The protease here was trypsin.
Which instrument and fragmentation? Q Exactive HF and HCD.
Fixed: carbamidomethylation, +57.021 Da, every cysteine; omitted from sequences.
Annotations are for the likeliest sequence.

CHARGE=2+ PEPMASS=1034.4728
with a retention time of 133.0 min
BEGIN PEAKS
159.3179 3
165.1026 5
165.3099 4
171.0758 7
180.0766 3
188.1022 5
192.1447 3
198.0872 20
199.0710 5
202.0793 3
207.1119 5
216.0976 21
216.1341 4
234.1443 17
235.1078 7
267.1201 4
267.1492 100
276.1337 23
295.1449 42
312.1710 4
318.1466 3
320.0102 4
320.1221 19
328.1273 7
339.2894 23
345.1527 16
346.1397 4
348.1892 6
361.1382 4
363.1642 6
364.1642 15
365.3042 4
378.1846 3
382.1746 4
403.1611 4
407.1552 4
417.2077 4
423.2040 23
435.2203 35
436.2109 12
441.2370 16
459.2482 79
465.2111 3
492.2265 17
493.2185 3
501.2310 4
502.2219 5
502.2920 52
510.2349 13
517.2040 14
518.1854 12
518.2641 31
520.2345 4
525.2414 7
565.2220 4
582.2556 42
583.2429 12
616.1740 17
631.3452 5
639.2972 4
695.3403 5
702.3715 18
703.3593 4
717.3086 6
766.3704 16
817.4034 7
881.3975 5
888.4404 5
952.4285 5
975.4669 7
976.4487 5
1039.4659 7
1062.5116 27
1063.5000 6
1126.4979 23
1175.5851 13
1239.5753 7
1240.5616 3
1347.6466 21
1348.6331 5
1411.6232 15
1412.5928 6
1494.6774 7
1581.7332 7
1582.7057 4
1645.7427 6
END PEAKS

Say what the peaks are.
y2 234.1443; y3 348.1892; y4 435.2203; y5 582.2556; y6 695.3403; y7 766.3704; y8 881.3975; y9 952.4285; y10 1039.4659; y10²⁺ 520.2345; y11 1126.4979; y12 1239.5753; y14 1411.6232; y16 1645.7427; b2 295.1449; b3 423.2040; b4 510.2349; y2-H2O 216.1341; y4-H2O 417.2077; y5-NH3 565.2220; y7-CH4SO 702.3715; y8-CH4SO 817.4034; y9-CH4SO 888.4404; y10-CH4SO 975.4669; y12-CH4SO 1175.5851; y16-CH4SO 1581.7332; b4-H2O 492.2265; b5-H2O 639.2972; a2 267.1492; internal FGD 320.1221; internal FQS-H2O 345.1527; internal FQS 363.1642; internal SFGD 407.1552

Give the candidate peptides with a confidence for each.
FFQSFGDLSSADAIM(ox)SNSK
Confidence: 0.99

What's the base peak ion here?
m/z: 267.1492 | Ion: a2 | Description: the first 2 residues (FF), charge 1+, minus CO